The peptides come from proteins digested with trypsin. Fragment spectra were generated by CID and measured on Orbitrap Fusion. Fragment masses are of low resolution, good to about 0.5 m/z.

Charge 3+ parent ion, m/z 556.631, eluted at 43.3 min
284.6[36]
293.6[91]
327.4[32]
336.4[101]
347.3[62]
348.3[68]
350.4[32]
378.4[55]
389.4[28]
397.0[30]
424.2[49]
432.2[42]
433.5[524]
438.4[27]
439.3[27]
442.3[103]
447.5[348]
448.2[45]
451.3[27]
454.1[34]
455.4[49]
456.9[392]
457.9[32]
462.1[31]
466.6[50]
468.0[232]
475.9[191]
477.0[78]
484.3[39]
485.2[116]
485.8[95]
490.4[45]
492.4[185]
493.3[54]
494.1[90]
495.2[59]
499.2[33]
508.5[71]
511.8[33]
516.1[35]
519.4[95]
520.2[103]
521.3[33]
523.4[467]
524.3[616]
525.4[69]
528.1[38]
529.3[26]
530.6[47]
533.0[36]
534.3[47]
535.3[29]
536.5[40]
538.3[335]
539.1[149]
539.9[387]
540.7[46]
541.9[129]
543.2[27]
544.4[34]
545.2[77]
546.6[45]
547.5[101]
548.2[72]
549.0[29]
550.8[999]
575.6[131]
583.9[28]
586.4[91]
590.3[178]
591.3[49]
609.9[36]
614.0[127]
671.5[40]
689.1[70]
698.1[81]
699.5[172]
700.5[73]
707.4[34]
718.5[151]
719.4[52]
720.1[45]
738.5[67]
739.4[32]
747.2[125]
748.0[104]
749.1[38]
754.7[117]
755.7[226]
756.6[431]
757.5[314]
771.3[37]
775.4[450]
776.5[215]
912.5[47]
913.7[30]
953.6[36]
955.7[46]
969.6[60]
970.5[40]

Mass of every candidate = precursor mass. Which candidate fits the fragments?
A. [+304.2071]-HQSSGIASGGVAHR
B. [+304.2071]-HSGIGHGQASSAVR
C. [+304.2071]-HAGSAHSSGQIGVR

Option: B; peptide: [+304.2071]-HSGIGHGQASSAVR.

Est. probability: 0.99
Interpreted peaks: b1 = 442.3, b6(2+) = 447.5, y9(2+) = 456.9, b7(2+) = 475.9, y10(2+) = 485.2, y5 = 519.4, b8(2+) = 539.9, y11(2+) = 541.9, prec-H2O(3+) = 550.8, b9(2+) = 575.6, b3 = 586.4, y6 = 590.3, y6 iso1 = 591.3, y13(2+) = 614.0, b12(2+) = 698.1, b4 = 699.5, b4 iso1 = 700.5, y7 = 718.5, y7 iso1 = 719.4, b5 = 756.6, y8 = 775.4, y8 iso1 = 776.5, y9 = 912.5, y9 iso1 = 913.7, y10 = 969.6, y10 iso1 = 970.5